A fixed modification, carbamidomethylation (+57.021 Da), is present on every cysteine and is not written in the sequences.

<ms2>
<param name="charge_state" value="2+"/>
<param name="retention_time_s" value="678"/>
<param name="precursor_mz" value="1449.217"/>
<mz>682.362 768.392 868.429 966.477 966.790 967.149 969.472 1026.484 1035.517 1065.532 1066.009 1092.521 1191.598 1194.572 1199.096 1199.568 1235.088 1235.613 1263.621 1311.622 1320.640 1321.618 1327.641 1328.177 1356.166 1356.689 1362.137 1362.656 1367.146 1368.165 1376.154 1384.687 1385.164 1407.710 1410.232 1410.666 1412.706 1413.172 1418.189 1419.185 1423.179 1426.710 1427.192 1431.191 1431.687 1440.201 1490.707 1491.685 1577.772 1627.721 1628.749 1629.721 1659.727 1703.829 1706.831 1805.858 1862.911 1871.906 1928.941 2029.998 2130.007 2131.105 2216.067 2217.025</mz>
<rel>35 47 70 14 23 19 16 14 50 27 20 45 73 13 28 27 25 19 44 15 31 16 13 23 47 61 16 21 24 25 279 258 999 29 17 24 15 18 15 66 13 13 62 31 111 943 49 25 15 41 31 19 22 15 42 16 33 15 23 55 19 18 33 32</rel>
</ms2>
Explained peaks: {"y8": 768.392, "y11 +PP[+15.9949]G": 1035.517, "y12 +G": 1092.521, "y13 +V": 1191.598, "y14 +E": 1320.640, "y16 +P[+15.9949]G": 1490.707, "y18 +GR": 1703.829, "y20 +PA": 1871.906, "y21 +G": 1928.941, "y22 +T": 2029.998, "y24 +GE": 2216.067, "y26(2+) +PR": 1235.088, "y27(2+) +G": 1263.621, "y28(2+) +K": 1327.641, "y29(2+) +G": 1356.166, "y30(2+) +G": 1384.687, "b7": 682.362, "b9 +GE": 868.429, "b10 +T": 969.472, "b11 +G": 1026.484, "b13 +PA": 1194.572, "b15 +GR": 1407.710, "b17 +P[+15.9949]G": 1577.772, "b18 +E": 1706.831, "b19 +V": 1805.858, "b20 +G": 1862.911, "b23 +PP[+15.9949]G": 2130.007, "b23(2+)": 1065.532, "b26(2+) +PP[+15.9949]G": 1199.096, "b29(2+) +PAG": 1311.622, "b30(2+) +E": 1376.154, "b30-18(2+)": 1367.146, "p-18(2+)": 1440.201}
Suggested sequence: EGGKGPRGETGPAGRP[+15.9949]GEVGPP[+15.9949]GPP[+15.9949]GPAGEK, probability 60%

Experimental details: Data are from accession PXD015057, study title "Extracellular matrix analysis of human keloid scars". Taxon: Homo sapiens. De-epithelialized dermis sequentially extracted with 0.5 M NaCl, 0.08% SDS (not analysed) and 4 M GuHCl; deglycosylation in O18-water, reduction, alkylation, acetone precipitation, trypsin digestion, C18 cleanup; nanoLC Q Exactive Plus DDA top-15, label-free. Conditions of this sample: material: dermis (de-epithelialized skin); extract: 4 M guanidine hydrochloride (integral ECM fraction). The protease used was trypsin.